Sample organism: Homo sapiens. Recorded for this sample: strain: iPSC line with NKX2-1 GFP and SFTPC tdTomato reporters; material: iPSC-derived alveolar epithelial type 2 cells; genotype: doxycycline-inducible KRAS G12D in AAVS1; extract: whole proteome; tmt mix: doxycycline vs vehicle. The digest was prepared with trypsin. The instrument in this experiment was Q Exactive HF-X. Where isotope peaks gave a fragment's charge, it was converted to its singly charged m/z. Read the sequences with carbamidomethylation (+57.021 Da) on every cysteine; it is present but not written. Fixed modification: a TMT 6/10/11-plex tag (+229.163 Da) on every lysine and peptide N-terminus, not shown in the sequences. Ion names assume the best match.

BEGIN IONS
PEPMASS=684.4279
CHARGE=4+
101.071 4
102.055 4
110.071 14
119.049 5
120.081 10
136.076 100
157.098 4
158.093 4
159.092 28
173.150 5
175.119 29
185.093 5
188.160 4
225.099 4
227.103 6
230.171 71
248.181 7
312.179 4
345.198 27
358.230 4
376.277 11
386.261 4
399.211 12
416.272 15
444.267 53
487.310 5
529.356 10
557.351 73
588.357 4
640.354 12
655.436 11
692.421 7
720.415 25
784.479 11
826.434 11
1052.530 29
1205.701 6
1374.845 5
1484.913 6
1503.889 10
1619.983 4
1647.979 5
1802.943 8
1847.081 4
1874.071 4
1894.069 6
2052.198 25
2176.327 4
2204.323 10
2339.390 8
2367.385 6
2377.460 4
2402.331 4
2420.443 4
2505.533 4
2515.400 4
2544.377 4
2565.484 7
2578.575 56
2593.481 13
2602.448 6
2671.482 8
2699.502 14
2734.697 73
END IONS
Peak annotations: 136.076 imm(Y); 2734.697 precursor; 230.171 intact tag; 376.277 y1; 358.230 b1; 102.055 imm(E); 2377.460 y14; 101.071 imm(Q)
Top candidate: QQLEAVYKVKEELLK [possible]
Neutral mass: 2733.682 Da